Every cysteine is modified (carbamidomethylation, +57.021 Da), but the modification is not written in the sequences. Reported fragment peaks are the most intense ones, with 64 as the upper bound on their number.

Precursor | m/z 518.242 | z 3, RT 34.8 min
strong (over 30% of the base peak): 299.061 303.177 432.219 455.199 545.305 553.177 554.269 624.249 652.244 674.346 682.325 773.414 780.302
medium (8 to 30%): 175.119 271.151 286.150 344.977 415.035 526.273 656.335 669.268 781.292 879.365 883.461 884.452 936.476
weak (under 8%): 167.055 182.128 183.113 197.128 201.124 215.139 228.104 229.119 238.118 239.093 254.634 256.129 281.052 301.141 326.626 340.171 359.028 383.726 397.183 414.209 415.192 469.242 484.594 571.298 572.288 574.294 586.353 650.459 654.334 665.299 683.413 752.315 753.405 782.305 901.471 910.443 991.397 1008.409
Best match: RNS(+79.97)DVQVEIEQR
Probability correct: 0.99
Calculated monoisotopic mass: 1551.7042 Da; Measured neutral mass: 1551.704 Da
Peaks accounted for: 175.119 = y1+; 303.177 = y2+; 432.219 = y3+; 545.305 = y4+; 674.346 = y5+; 773.414 = y6+; 901.471 = y7+; 271.151 = b2+; 553.177 = b4+; 652.244 = b5+; 326.626 = b5++; 780.302 = b6+; 879.365 = b7+; 1008.409 = b8+; 286.150 = y2-NH3+; 414.209 = y3-H2O+; 415.192 = y3-NH3+; 656.335 = y5-H2O+; 883.461 = y7-H2O+; 884.452 = y7-NH3+; 340.171 = b3-H3PO4+; 455.199 = b4-H3PO4+; 228.104 = b4-H3PO4++; 554.269 = b5-H3PO4+; 682.325 = b6-H3PO4+; 910.443 = b8-H3PO4+; 624.249 = a5+; 201.124 = VE-CO internal; 229.119 = VE internal

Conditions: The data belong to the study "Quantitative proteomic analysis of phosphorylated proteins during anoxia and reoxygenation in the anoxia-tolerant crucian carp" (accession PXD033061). Sample origin: Carassius carassius. Sample conditions: material: brain; extract: phosphopeptides (TiO2 enrichment). Protease: trypsin. Instrument of acquisition: Q Exactive.